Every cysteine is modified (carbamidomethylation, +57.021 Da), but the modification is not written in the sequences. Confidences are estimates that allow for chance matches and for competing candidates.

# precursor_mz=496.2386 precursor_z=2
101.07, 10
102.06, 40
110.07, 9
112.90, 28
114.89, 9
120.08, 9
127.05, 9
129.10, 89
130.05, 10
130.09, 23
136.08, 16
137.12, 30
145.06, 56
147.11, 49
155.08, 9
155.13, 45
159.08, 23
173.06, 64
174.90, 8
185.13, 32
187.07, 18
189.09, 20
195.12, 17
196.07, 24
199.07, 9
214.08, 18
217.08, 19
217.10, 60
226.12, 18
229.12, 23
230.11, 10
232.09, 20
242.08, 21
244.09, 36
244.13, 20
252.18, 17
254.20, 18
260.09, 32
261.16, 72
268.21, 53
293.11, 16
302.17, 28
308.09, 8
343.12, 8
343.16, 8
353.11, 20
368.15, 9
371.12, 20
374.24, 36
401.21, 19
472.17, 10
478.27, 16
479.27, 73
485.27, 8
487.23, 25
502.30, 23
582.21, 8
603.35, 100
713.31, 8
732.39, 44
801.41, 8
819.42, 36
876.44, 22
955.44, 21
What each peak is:
* 147.11 = y1
* 261.16 = y2
* 374.24 = y3
* 502.30 = y4
* 603.35 = y5
* 302.17 = y5++
* 732.39 = y6
* 819.42 = y7
* 876.44 = y8
* 173.06 = b2
* 260.09 = b3
* 129.10 = y1-H2O
* 130.09 = y1-NH3
* 244.13 = y2-NH3
* 485.27 = y4-NH3
* 801.41 = y7-H2O
* 401.21 = y7-H2O++
* 242.08 = b3-H2O
* 371.12 = b4-H2O
* 472.17 = b5-H2O
* 713.31 = b7-H2O
* 145.06 = a2
* 232.09 = a3
* 487.23 = precursor-H2O++
* 189.09 = SE-CO internal
* 199.07 = SE-H2O internal
* 217.08 = SE internal
* 230.11 = TQ internal
* 101.07 = immonium Q
* 102.06 = immonium E
Likeliest peptide: N[Deamidated]GSETQLNK (prob. 0.99)
Modifications: deamidation on N1
Molecular formula: C39H66N12O18
Calculated monoisotopic mass: 990.4618 Da
Mass error: +0.8 ppm
Intensity explained: 56%
Bond coverage: 8 of 8
From protein: MAP kinase-activating death domain protein (MADD, Q8WXG6)
Taxon: Homo sapiens

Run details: The biological material was derived from Homo sapiens. Experimental condition: material: cells; strain: 143B.TK- and its rho0 derivative (mixed); method: SILAC labelling, Q Exactive; silac mix: rho0 cells versus parental 143B.TK- cells. The digestion used trypsin. Fragmentation method: HCD.